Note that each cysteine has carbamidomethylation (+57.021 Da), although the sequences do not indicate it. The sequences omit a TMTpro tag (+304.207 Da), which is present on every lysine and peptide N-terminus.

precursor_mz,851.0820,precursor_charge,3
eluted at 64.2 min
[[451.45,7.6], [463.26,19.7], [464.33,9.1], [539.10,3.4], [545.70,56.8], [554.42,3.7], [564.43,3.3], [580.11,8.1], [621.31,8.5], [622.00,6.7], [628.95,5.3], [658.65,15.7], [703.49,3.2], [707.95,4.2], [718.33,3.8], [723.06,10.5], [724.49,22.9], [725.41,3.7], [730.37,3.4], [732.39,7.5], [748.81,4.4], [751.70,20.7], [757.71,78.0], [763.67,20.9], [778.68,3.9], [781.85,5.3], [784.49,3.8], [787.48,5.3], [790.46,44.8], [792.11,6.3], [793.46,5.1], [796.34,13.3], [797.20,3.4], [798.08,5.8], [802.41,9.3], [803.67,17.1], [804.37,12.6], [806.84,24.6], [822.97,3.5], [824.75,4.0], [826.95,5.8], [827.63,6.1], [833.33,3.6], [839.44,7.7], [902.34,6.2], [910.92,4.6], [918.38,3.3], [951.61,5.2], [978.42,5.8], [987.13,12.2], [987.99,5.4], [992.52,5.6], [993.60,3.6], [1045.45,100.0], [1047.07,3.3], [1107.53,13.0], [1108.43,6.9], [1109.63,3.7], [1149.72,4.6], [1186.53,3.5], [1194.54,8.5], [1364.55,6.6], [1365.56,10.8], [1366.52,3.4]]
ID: DDQEWESTS[Phospho]PPKPTVF
Certainty: probable
Other candidates: none
Matched intensity: 35%
Source protein: Death-associated protein 1 (Dap, Q91XC8)
Position in protein: 43-58
Protein's organism: Mus musculus
Measured neutral mass: 2550.224 Da
Cleavage: one end was not made by the enzyme
Order taken from the database: D1-W5, P11-K12, P13-F16
Assigned peaks:
| m/z | ion |
|---|---|
| 463.26 | y4 |
| 545.70 | y7^2+ |
| 580.11 | y8-H3PO4^2+ |
| 628.95 | y8^2+ |
| 723.06 | y10^2+ or b9-H2O^2+ |
| 787.48 | y11^2+ |
| 978.42 | b5 |
| 992.52 | y6 |
| 993.60 | y6 isotope |
| 1045.45 | b12^2+ |
| 1107.53 | b6 |
| 1108.43 | b6 isotope |
| 1194.54 | b7 |
| 1364.55 | b9-H3PO4 |

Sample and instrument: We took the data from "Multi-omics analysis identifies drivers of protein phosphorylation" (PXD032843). The sample under study is from Mus musculus. Sample conditions: strain: Collaborative Cross strains (mixed in multiplex); material: kidney; treatment: fasted 6 hours; extract: Fe-NTA phosphopeptide enrichment; multiplexed samples: male and female mice of 58 Collaborative Cross strains plus pooled reference. The protease here was Lys-C. The technique used to fragment the peptides was CID. Fragment tolerance: 0.5 m/z.